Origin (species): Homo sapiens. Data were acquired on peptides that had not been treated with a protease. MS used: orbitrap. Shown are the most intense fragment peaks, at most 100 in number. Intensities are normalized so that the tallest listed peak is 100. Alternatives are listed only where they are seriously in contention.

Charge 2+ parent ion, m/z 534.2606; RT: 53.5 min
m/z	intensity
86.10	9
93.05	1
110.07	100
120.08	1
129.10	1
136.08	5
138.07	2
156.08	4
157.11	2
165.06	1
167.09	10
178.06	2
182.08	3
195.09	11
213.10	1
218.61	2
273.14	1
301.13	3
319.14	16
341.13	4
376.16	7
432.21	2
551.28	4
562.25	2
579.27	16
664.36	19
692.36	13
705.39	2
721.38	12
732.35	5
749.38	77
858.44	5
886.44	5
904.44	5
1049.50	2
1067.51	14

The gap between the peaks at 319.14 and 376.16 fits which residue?
Spacing 57.02 -> glycine (G), residue mass 57.02.

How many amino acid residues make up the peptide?
Its length is 9 residues.

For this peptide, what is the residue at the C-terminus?
Tyrosine, written Y.

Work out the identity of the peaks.
y1+ +Y 182.08; y2+ +H 319.14; y3+ +G 376.16; b4+ 432.21; b5+ +F 579.27; b6+ +I 692.36; b7+ +G 749.38; b8+ +H 886.44; y2-H2O+ 301.13; b5-NH3+ 562.25; b7-NH3+ 732.35; a5+ 551.28; a6+ 664.36; a7+ 721.38; a8+ 858.44; precursor+ 1067.51; internal GH-CO 167.09; internal GH 195.09; immonium L/I 86.10; immonium H 110.07; immonium F 120.08; immonium Y 136.08

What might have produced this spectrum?
- RSMGFIGHY, 99%

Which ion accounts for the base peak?
m/z 110.07 is labelled immonium H, which refers to the immonium ion of histidine.

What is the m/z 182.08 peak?
m/z 182.08 is y1+: the last residue (Y), charge 1+.

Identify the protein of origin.
ATP-citrate synthase (ACLY, P53396), residues 1065 to 1073.